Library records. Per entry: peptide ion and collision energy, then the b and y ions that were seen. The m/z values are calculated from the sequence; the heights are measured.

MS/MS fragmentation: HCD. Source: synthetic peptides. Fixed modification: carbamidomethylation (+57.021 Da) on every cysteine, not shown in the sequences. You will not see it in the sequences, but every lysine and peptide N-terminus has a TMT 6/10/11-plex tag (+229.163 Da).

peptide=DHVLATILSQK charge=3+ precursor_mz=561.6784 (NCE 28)
291.166=0.11 (b3++)
347.708=0.22 (b4++)
376.276=0.33 (y1)
383.226=0.44 (b5++)
433.750=0.78 (b6++)
490.292=0.22 (b7++)
504.334=0.33 (y2)
581.324=0.22 (b3)
591.366=1.00 (y3)
704.450=0.44 (y4)

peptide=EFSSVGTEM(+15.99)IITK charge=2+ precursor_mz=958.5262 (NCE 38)
359.213=0.86 (b1)
376.276=1.00 (y1)
477.323=0.90 (y2)
506.281=0.50 (b2)
590.407=0.57 (y3)
593.313=0.45 (b3)
680.345=0.67 (b4)
703.492=0.20 (y4)
779.414=0.46 (b5)
836.435=0.25 (b6)
850.527=0.05 (y5)
937.483=0.24 (b7)
1066.525=0.36 (b8)

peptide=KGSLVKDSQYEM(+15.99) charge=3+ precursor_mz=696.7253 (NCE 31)
166.053=1.00 (y1)
294.218=0.20 (b1++)
295.096=0.27 (y2)
322.728=0.10 (b2++)
366.244=0.24 (b3++)
422.786=0.39 (b4++)
458.159=0.24 (y3)
472.321=0.41 (b5++)
587.428=0.12 (b1)
650.950=0.29 (b6++)
673.250=0.07 (y5)
708.463=0.76 (b7++)
731.482=0.02 (b3)
751.979=0.20 (b8++)
816.008=0.44 (b9++)
844.566=0.02 (b4)
897.540=0.22 (b10++)
943.634=0.02 (b5)
962.061=0.22 (b11++)

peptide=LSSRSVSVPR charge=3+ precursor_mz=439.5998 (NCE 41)
175.119=0.74 (y1)
186.124=0.03 (y3++)
272.172=0.61 (y2)
337.213=0.25 (b4++)
343.254=0.39 (b1)
371.240=0.15 (y3)
380.729=0.14 (b5++)
400.741=0.02 (y7++)
430.286=0.41 (b2)
444.257=0.06 (y8++)
458.272=1.00 (y4)
473.780=0.53 (b7++)
487.773=0.17 (y9++)
517.318=0.22 (b3)
523.314=0.06 (b8++)
557.341=0.28 (y5)
644.373=0.52 (y6)
859.520=0.09 (b6)
887.506=0.02 (y8)
946.552=0.07 (b7)

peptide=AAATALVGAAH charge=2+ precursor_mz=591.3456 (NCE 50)
156.077=1.00 (y1)
227.114=0.16 (y2)
301.207=0.26 (b1)
355.172=0.03 (y4)
372.244=0.31 (b2)
443.282=0.31 (b3)
544.329=0.54 (b4)
615.366=0.66 (b5)
728.450=0.24 (b6)
827.519=0.03 (b7)
884.540=0.03 (b8)

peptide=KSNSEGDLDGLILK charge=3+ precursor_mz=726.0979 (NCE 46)
294.218=0.06 (b1++)
337.734=0.06 (b2++)
376.276=1.00 (y1)
394.755=0.13 (b3++)
438.271=0.08 (b4++)
489.360=0.73 (y2)
502.792=0.12 (b5++)
531.303=0.09 (b6++)
587.428=0.11 (b1)
588.817=0.92 (b7++)
602.444=0.26 (y3)
645.359=0.07 (b8++)
674.460=0.04 (b2)
702.872=0.30 (b9++)
715.528=0.04 (y4)
731.383=0.18 (b10++)
772.549=0.13 (y5)
788.503=0.05 (b3)
887.576=0.04 (y6)
1004.578=0.04 (b5)
1176.626=0.13 (b7)
1404.737=0.04 (b9)